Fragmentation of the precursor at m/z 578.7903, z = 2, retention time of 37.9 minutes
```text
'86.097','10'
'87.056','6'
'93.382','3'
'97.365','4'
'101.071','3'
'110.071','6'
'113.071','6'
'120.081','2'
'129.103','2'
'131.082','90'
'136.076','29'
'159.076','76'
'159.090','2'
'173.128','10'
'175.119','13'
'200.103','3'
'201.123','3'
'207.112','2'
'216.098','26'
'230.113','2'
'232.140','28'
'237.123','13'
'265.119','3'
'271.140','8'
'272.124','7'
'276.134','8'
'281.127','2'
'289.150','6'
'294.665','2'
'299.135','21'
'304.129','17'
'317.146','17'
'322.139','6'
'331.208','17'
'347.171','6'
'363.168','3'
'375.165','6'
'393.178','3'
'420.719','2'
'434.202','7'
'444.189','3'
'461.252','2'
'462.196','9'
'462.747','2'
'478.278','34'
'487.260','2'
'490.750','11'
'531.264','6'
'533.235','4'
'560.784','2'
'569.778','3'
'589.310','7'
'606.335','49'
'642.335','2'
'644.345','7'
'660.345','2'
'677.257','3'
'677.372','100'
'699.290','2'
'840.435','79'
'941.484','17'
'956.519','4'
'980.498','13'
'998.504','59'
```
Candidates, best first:
  SAGTYAQFVGR (99%)
Mods: none | Formula: C51H77N15O16 | Matched intensity: 87% | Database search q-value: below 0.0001 | Organism: Paracoccus denitrificans
Interpreted peaks: 677.372 y6, 131.082 a2, 840.435 y7, 159.076 b2, 998.504 y9, 606.335 y5, 478.278 y4, 136.076 imm(Y), 232.140 y2, 216.098 b3, 299.135 b4-H2O, 941.484 y8, 317.146 b4, 331.208 y3, 304.129 int. GTY-H2O, 980.498 y9-H2O, 175.119 y1, 237.123 int. TY-CO, 490.750 y9-H2O 2+, 462.196 b5-H2O, 276.134 int. QF, 589.310 y5-NH3, 289.150 a4, 347.171 int. AQF, 322.139 int. GTY, 533.235 b6-H2O, 101.071 imm(Q), 265.119 int. TY, 393.178 int. AGTY, 363.168 int. YAQ, 200.103 int. AQ, 230.113 int. AGT, 120.081 imm(F), 420.719 y7 2+, 660.345 y6-NH3, 461.252 y4-NH3

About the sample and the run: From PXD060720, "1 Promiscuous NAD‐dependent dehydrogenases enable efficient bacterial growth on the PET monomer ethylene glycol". Origin (species): Paracoccus denitrificans SD1. Conditions of this sample: material: cells. The proteins underwent trypsin digestion. Measured on Orbitrap Exploris 480 (HCD).